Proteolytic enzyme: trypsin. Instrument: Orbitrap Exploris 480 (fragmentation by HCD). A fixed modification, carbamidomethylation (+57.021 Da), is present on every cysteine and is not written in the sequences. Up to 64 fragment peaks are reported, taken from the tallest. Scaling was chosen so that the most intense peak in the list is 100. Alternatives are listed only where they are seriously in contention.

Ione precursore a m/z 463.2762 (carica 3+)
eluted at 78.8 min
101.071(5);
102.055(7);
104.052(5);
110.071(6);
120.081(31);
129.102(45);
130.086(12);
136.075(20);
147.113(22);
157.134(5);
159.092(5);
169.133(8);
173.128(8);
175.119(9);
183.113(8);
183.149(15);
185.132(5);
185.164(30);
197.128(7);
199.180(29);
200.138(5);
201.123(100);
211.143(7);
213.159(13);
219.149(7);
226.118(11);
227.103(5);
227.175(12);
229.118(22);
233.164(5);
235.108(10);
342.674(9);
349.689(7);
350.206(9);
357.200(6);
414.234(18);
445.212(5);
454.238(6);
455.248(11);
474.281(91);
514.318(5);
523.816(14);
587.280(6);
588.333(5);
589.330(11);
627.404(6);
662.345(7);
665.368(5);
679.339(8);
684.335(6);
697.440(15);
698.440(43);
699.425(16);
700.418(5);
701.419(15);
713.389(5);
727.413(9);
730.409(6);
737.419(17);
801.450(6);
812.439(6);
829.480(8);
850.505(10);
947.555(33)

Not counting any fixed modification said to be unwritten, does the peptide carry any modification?
No modification to report.

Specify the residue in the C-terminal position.
K, lysine.

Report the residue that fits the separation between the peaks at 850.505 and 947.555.
The match is proline (P): gap 97.050, residue mass 97.053.

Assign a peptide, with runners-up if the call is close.
DLIVPIEKYGIK (confidence 0.99)

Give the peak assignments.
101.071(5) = ?;
102.055(7) = imm. E;
104.052(5) = ?;
110.071(6) = ?;
120.081(31) = ?;
129.102(45) = y1-H2O;
130.086(12) = y1-NH3;
136.075(20) = imm. Y;
147.113(22) = y1;
157.134(5) = ?;
159.092(5) = ?;
169.133(8) = ?;
173.128(8) = ?;
175.119(9) = ?;
183.113(8) = ?;
183.149(15) = ?;
185.132(5) = ?;
185.164(30) = ?;
197.128(7) = ?;
199.180(29) = ?;
200.138(5) = ?;
201.123(100) = a2;
211.143(7) = ?;
213.159(13) = ?;
219.149(7) = ?;
226.118(11) = ?;
227.103(5) = ?;
227.175(12) = ?;
229.118(22) = b2;
233.164(5) = ?;
235.108(10) = ?;
342.674(9) = ?;
349.689(7) = ?;
350.206(9) = ?;
357.200(6) = ?;
414.234(18) = ?;
445.212(5) = ?;
454.238(6) = ?;
455.248(11) = ?;
474.281(91) = y8++;
514.318(5) = ?;
523.816(14) = y9++;
587.280(6) = ?;
588.333(5) = ?;
589.330(11) = ?;
627.404(6) = ?;
662.345(7) = ?;
665.368(5) = ?;
679.339(8) = ?;
684.335(6) = ?;
697.440(15) = ?;
698.440(43) = ?;
699.425(16) = ?;
700.418(5) = ?;
701.419(15) = ?;
713.389(5) = ?;
727.413(9) = ?;
730.409(6) = ?;
737.419(17) = y6;
801.450(6) = ?;
812.439(6) = ?;
829.480(8) = ?;
850.505(10) = y7;
947.555(33) = y8